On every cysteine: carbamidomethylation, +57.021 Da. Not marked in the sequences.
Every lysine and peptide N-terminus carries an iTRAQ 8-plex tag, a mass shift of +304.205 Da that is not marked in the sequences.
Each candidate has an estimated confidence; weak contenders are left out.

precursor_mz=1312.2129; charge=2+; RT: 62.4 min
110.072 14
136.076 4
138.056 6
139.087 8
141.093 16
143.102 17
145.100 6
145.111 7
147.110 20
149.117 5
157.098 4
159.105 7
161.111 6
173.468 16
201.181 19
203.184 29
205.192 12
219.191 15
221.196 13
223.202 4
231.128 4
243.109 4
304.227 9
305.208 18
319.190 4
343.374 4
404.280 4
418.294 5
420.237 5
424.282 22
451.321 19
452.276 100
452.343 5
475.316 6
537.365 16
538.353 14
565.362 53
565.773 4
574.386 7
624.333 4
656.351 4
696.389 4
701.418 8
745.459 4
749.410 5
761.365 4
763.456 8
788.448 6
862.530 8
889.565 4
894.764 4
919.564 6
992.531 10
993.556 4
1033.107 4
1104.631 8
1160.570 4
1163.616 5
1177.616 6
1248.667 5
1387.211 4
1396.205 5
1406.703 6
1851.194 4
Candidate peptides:
1. FLPTVGGQLGTAGQGFSYSK - firm
Molecular formula: C106[13C]14H187N29[15N]2O34
Matched intensity: 47%
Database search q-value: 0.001
From protein: Myozenin-1 (MYOZ1, Q4PS85)
Order not fixed by the main ion series: P3-T4, G7-Q8, G10-T11, G13-Q14, G15-F16
Matched peaks:
136.076	immonium Y
157.098	internal-VG
243.109	internal-GGQ
424.282	a_1
451.321	y_1
452.276	b_1
537.365	a_2
538.353	y_2
565.362	b_2
701.418	y_3
745.459	b_4-H2O
763.456	b_4
788.448	y_4
862.530	b_5
919.564	b_6
992.531	y_6
1104.631	b_8
1160.570	y_8-NH3
1177.616	y_8
1248.667	y_9
1406.703	y_11

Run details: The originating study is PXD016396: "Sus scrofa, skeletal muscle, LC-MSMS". Taxon: Sus scrofa domesticus. Sample conditions: run type: fraction series; strain: Duroc x Landrace x Large White crossbred; material: longissimus dorsi skeletal muscle; multiplexed diets: control (1.31% lysine), lysine deficiency (0.83% lysine), lysine rescue, pooled reference; fraction: 12. Digested with trypsin. Instrument: Orbitrap Fusion; fragmentation: HCD.